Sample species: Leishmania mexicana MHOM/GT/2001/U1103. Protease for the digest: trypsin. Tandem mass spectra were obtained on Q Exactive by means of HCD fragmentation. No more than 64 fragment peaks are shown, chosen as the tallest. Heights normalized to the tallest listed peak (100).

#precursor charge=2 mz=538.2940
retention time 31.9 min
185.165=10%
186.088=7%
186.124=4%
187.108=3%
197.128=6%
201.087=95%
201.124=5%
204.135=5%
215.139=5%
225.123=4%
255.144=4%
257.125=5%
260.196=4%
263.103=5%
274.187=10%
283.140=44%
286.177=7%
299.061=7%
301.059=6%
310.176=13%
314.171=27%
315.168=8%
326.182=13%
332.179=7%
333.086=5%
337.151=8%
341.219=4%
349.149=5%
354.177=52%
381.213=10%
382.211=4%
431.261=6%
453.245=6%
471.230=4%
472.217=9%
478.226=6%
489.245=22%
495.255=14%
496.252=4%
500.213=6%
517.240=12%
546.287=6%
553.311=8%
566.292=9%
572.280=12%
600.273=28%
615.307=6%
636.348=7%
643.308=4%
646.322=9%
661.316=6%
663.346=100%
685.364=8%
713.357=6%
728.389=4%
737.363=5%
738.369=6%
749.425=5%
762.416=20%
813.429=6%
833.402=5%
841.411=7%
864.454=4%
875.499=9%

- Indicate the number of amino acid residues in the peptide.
  Its length is 10 residues.

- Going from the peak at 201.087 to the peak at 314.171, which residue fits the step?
  The two peaks differ by 113.084; this matches leucine or isoleucine (L/I), residue mass 113.084.

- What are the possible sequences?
  #1 AEIVPANAYK, very high, 99%

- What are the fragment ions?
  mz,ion
310.176,y2
381.213,y3
495.255,y4
566.292,y5
663.346,y6
332.179,y6++
762.416,y7
875.499,y8
201.087,b2
314.171,b3
478.226,y4-NH3
646.322,y6-NH3
286.177,a3
186.088,internal-AN
197.128,internal-VP
257.125,internal-ANA
283.140,internal-PAN
349.149,internal-NAY
354.177,internal-PANA
382.211,internal-VPAN
517.240,internal-PANAY